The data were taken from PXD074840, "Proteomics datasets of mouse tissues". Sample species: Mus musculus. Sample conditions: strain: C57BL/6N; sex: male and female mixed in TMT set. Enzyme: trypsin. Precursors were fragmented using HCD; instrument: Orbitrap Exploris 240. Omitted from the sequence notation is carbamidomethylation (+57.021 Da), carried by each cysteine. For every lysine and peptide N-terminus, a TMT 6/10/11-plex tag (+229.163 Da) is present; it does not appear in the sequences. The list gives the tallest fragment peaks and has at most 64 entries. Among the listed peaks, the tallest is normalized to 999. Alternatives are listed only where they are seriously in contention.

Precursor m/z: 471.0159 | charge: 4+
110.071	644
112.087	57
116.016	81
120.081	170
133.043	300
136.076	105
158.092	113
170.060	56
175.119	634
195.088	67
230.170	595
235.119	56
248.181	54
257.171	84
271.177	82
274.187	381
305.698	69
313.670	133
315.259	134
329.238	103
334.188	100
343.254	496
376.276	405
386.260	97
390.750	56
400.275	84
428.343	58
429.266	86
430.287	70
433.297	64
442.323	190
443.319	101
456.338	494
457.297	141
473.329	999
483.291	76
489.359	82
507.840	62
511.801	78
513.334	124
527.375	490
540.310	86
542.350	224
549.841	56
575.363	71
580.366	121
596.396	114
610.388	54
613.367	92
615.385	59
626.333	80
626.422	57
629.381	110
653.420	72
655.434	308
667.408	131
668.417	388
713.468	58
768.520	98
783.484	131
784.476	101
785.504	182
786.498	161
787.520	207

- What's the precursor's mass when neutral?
  Mass (neutral) 1880.034 Da, computed as (m/z − 1.00728) × 4.

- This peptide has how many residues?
  Residue count: 15.

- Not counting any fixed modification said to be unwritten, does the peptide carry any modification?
  None.

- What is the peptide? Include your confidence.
  * IIACDGGGGALGHPK	confident

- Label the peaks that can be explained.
  473.329 -> y2, 110.071 -> H immonium, 230.170 -> cleaved tag, 343.254 -> b1, 456.338 -> b2, 527.375 -> b3, 376.276 -> y1, 133.043 -> C(cam) immonium, 315.259 -> a1, 667.408 -> y4, 540.310 -> y10++, 511.801 -> y9++, 483.291 -> y8++, 305.698 -> y3++, 428.343 -> a2, 390.750 -> y5++, 610.388 -> y3

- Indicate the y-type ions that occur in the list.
  y1, y2, y3, y4, y5, y8, y9 and y10.

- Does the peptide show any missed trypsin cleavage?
  The peptide contains none.

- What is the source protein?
  NADH dehydrogenase [ubiquinone] iron-sulfur protein 6, mitochondrial (Ndufs6, P52503), residues 76 to 90.